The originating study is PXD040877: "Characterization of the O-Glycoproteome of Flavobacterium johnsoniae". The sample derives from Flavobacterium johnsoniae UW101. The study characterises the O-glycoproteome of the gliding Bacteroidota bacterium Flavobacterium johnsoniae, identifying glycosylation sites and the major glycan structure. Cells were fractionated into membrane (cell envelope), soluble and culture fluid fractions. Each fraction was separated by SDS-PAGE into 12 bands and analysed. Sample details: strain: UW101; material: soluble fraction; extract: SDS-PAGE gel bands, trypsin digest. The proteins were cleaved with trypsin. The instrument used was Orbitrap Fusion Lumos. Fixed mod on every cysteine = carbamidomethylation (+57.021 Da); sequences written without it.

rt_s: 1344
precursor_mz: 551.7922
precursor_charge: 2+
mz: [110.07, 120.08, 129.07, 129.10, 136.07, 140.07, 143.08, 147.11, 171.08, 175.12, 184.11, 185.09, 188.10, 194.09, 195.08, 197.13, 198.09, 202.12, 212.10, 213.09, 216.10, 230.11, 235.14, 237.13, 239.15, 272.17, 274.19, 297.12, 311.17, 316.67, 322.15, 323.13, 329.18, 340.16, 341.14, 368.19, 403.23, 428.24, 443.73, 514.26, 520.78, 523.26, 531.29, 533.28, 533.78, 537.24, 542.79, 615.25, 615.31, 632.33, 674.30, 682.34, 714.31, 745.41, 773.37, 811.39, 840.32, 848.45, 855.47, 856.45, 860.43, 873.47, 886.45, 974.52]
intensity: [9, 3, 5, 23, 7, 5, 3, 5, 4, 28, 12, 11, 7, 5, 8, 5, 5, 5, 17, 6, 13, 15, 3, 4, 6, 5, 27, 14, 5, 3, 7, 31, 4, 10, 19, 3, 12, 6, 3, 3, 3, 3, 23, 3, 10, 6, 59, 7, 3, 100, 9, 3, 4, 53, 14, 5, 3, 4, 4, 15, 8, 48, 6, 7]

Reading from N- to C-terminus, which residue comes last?
Arginine, R.

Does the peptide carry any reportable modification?
None to report.

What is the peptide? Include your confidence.
QTQITQEVR 99%

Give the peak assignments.
* 175.12 = y1
* 202.12 = a2
* 212.10 = b2-H2O
* 213.09 = b2-NH3
* 230.11 = b2
* 274.19 = y2
* 316.67 = y5++
* 340.16 = b3-H2O
* 341.14 = b3-NH3
* 403.23 = y3
* 428.24 = y7-H2O++
* 514.26 = y4-NH3
* 531.29 = y4
* 542.79 = prec-H2O++
* 615.31 = y5-NH3
* 632.33 = y5
* 682.34 = b6-H2O
* 745.41 = y6
* 811.39 = b7-H2O
* 855.47 = y7-H2O
* 856.45 = y7-NH3
* 873.47 = y7
* 974.52 = y8

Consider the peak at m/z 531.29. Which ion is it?
m/z 531.29 is identified as y4, representing the last 4 residues (QEVR), charge 1+.

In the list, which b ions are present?
b2.